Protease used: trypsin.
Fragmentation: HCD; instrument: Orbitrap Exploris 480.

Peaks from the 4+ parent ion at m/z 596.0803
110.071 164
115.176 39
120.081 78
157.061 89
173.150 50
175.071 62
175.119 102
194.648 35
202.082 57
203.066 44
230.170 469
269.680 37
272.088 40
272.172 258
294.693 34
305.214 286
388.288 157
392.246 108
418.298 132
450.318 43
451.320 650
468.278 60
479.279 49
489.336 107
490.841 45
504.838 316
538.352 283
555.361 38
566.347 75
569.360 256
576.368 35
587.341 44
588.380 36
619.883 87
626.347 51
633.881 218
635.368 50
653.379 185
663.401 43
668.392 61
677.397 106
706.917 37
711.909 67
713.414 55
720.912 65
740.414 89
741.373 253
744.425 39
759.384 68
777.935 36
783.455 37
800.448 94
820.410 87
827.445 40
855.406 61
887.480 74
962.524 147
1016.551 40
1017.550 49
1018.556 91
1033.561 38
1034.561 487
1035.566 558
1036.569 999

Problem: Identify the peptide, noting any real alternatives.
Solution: [TMTpro]-LASK[TMTpro]EESSNSSDSK[TMTpro]
Chance of being right: 99%

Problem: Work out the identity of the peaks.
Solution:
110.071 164 none
115.176 39 none
120.081 78 none
157.061 89 none
173.150 50 none
175.071 62 none
175.119 102 none
194.648 35 none
202.082 57 none
203.066 44 none
230.170 469 none
269.680 37 y2++
272.088 40 none
272.172 258 none
294.693 34 none
305.214 286 intact tag
388.288 157 none
392.246 108 none
418.298 132 b1
450.318 43 none
451.320 650 y1
468.278 60 none
479.279 49 none
489.336 107 b2
490.841 45 none
504.838 316 b4++
538.352 283 y2
555.361 38 none
566.347 75 none
569.360 256 b5++
576.368 35 b3
587.341 44 none
588.380 36 none
619.883 87 none
626.347 51 none
633.881 218 b6++
635.368 50 y3-H2O
653.379 185 y3
663.401 43 none
668.392 61 b7-H2O++
677.397 106 b7++
706.917 37 none
711.909 67 b8-H2O++
713.414 55 none
720.912 65 b8++
740.414 89 y4
741.373 253 none
744.425 39 none
759.384 68 none
777.935 36 b9++
783.455 37 none
800.448 94 none
820.410 87 none
827.445 40 y5
855.406 61 none
887.480 74 none
962.524 147 none
1016.551 40 none
1017.550 49 none
1018.556 91 none
1033.561 38 none
1034.561 487 none
1035.566 558 none
1036.569 999 none

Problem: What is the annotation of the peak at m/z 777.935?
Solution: m/z 777.935 is labelled b9++, which refers to the first 9 residues (LASKEESSN), charge 2+.

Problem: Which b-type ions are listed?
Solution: b1, b2, b3, b4, b5, b6, b7, b8 and b9.

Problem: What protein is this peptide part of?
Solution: Ribosome quality control complex subunit NEMF (NEMF, O60524), residues 796 to 809.

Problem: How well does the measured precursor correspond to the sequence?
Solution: The calculated m/z is 596.0799, so the error is +0.7 ppm.